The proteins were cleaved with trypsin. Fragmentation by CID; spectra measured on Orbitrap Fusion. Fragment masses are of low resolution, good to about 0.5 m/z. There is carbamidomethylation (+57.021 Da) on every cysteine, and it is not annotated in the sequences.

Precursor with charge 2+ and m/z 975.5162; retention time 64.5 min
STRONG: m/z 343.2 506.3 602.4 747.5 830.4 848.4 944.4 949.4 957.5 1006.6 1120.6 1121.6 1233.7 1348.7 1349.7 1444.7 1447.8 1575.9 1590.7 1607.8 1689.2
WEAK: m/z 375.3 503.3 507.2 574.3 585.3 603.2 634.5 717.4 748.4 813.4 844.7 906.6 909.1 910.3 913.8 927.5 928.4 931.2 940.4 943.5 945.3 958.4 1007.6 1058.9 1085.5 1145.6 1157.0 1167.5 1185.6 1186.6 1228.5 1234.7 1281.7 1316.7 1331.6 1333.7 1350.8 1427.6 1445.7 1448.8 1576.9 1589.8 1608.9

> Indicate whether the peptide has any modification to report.
Yes, it bears oxidation on M2.

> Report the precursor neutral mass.
The calculation (m/z − 1.00728) × 2 returns 1949.018 Da.

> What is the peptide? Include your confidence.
{"NM(+15.99)IQVDLNGTTLQYPVK": "almost certain, 99%"}

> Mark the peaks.
| m/z | ion |
|---|---|
| 1348.7 | y(12)+ |
| 1006.6 | y(9)+ |
| 1120.6 | y(10)+ |
| 506.3 | y(4)+ |
| 1349.7 | y(12)+ isotope |
| 1447.8 | y(13)+ |
| 1575.9 | y(14)+ |
| 949.4 | y(8)+ |
| 602.4 | b(5)+ |
| 1121.6 | y(10)+ isotope |
| 944.4 | b(8)+ |
| 1444.7 | b(13)+ |
| 1607.8 | b(14)+ |
| 1689.2 | y(15)+ |
| 830.4 | b(7)+ |
| 1233.7 | y(11)+ |
| 747.5 | y(6)+ |
| 343.2 | y(3)+ |
| 848.4 | y(7)+ |
| 1590.7 | b(14)-NH3+ |
| 717.4 | b(6)+ |
| 503.3 | b(4)+ |
| 927.5 | b(8)-NH3+ |
| 1576.9 | y(14)+ isotope |
| 813.4 | b(7)-NH3+ |
| 1448.8 | y(13)+ isotope |
| 1007.6 | y(9)+ isotope |
| 634.5 | y(5)+ |
| 1234.7 | y(11)+ isotope |
| 1608.9 | b(14)+ isotope |
| 507.2 | y(4)+ isotope |
| 945.3 | b(8)+ isotope |
| 1445.7 | b(13)+ isotope |
| 585.3 | b(5)-NH3+ |
| 1085.5 | b(10)-NH3+ |
| 375.3 | b(3)+ |
| 1427.6 | b(13)-NH3+ |
| 574.3 | a(5)+ |
| 1185.6 | b(11)-H2O+ |
| 603.2 | b(5)+ isotope |
| 1589.8 | b(14)-H2O+ |
| 1316.7 | b(12)+ |
| 748.4 | y(6)+ isotope |
| 928.4 | b(8)-NH3+ isotope |

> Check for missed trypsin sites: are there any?
Missed cleavages: none.